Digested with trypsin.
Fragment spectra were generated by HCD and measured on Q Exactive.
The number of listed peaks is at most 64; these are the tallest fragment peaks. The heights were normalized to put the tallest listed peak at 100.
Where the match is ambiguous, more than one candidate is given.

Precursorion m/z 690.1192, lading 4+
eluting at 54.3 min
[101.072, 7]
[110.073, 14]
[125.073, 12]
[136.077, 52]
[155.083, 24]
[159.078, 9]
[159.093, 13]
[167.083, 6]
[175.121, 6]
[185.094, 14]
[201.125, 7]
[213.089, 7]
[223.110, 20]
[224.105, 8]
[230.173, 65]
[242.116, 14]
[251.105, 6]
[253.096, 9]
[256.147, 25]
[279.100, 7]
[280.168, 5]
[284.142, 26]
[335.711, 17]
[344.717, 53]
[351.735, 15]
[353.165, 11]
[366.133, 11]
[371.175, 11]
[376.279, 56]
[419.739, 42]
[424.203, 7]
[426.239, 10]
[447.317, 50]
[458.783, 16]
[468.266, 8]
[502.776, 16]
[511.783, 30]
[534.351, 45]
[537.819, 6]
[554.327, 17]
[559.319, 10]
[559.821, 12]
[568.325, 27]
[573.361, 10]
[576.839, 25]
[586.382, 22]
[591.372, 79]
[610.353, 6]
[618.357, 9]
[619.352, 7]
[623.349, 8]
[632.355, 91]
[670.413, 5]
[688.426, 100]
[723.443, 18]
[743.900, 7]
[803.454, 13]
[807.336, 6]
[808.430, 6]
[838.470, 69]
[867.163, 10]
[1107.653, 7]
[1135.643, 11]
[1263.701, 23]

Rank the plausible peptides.
DIK(tmt)HDPSLQPWSASYDPGSAK(tmt), probability 0.99

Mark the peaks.
101.07 imm Q; 110.07 imm H; 136.08 imm Y; 155.08 internal PG; 159.08 internal SA; 159.09 imm W; 167.08 internal PS-H2O; 185.09 internal PS; 201.13 a_2+; 213.09 internal DP; 223.11 internal SY-CO; 224.11 internal PGS-H2O; 230.17 tag ion; 242.12 internal PGS; 251.11 internal SY; 253.10 internal HD; 256.15 internal PW-CO; 279.10 internal YD; 284.14 internal PW; 335.71 y_5-H2O++; 344.72 y_5++; 353.17 internal PWS-H2O; 366.13 internal SYD; 371.18 internal PWS; 376.28 y_1+; 419.74 b_5++; 426.24 internal PSLQ; 447.32 y_2+; 468.27 b_6++; 502.78 b_7-H2O++; 511.78 b_7++; 534.35 y_3+; 559.32 b_8-H2O++; 559.82 b_8-H2O++ isotope; 568.33 b_8++; 573.36 y_4-H2O+; 586.38 b_3+; 591.37 y_4+; 610.35 internal K(tmt)HD; 623.35 b_9-H2O++; 632.36 b_9++; 670.41 y_5-H2O+; 688.43 y_5+; 723.44 b_4+; 803.45 y_6+; 808.43 b_12-H2O++; 838.47 b_5+; 1107.65 a_8+; 1135.64 b_8+; 1263.70 b_9+

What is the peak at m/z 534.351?
Ion: y_3+. m/z: 534.351. Corresponds to the last 3 residues (SAK), charge 1+.